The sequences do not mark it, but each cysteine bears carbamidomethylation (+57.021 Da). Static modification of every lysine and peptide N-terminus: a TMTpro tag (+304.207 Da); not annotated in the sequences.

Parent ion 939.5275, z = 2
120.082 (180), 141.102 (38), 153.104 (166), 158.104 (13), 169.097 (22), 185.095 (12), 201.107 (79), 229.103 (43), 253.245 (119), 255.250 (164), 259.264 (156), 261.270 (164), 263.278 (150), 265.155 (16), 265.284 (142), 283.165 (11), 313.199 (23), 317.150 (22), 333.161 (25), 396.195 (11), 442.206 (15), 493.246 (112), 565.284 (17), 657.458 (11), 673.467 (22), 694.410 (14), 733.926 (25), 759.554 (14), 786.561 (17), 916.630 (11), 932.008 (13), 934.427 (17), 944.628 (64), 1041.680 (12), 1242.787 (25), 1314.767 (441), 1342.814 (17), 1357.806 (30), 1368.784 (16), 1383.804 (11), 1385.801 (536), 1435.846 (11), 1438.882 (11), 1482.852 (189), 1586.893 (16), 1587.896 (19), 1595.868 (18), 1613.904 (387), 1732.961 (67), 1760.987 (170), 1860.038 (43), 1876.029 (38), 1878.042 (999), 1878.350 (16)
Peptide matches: {"RVIISAPSADAPMFV": "75%", "RVILSAPSADAPMFV": "25%"}
The sequence fits with Ile and with Leu.
Precursor neutral mass: 1877.040 Da
Ion assignments (top candidate):
y(2): 265.155
y(3): 396.195
y(4): 493.246
y(9): 934.427
b(3): 673.467
b(4): 786.561
b(6): 944.628
b(7): 1041.680
b(10): 1314.767
b(11): 1385.801
b(12): 1482.852
b(13): 1613.904
b(14): 1760.987
b(11)-NH3: 1368.784
b(13)-H2O: 1595.868
a(6): 916.630
a(11): 1357.806
precursor: 1878.042
AP-CO internal: 141.102
AP internal: 169.097
Imm-F: 120.082

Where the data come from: The sample was obtained from Cricetulus griseus. The peptides result from digestion with trypsin. Note that the instrument was timsTOF Pro.